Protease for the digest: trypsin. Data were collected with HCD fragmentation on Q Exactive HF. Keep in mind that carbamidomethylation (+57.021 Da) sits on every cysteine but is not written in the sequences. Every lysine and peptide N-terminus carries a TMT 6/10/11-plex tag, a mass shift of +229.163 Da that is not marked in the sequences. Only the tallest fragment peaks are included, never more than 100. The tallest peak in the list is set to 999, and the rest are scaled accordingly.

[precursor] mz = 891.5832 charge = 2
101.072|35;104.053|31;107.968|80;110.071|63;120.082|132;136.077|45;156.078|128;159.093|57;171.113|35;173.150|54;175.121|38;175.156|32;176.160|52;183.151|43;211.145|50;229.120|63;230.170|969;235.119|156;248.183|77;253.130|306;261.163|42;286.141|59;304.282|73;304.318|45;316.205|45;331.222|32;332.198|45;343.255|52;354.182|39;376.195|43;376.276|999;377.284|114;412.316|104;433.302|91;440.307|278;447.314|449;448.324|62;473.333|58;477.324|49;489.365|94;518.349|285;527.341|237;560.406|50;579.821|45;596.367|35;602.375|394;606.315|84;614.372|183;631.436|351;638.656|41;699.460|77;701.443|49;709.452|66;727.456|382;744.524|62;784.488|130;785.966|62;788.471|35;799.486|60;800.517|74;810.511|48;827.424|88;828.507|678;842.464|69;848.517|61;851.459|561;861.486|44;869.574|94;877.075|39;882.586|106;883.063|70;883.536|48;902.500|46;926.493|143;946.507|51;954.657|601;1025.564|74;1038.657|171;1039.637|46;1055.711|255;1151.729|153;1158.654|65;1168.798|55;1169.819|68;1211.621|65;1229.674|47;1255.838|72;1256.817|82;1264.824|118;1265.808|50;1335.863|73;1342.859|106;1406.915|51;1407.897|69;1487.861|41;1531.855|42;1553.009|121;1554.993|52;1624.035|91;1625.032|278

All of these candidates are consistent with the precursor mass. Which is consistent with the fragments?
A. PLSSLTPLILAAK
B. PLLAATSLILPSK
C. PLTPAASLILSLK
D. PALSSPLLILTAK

PLSSLTPLILAAK, listed as A. Matched b and y fragment ions: 19 for A, 4 for B, 5 for C and 3 for D.

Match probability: 99%
Marked peaks:
ion	m/z
y1 +K	376.276
y2 +A	447.314
y3 +A	518.349
y4 +L	631.436
y5 +I	744.524
y7 +PL	954.657
y8 +T	1055.711
y9 +L	1168.798
y10 +S	1255.838
y11 +S	1342.859
b2 +PL	440.307
b3 +S	527.341
b4 +S	614.372
b5 +L	727.456
b6 +T	828.507
b8 +PL	1038.657
b9 +I	1151.729
b10 +L	1264.824
b11 +A	1335.863
b4-H2O	596.367
b5-H2O	709.452
a2	412.316
a5	699.460
a6	800.517
prec-H2O++	882.586
prec-NH3++	883.063
internal-PL-CO	183.151
internal-PL	211.145
cleaved tag	230.170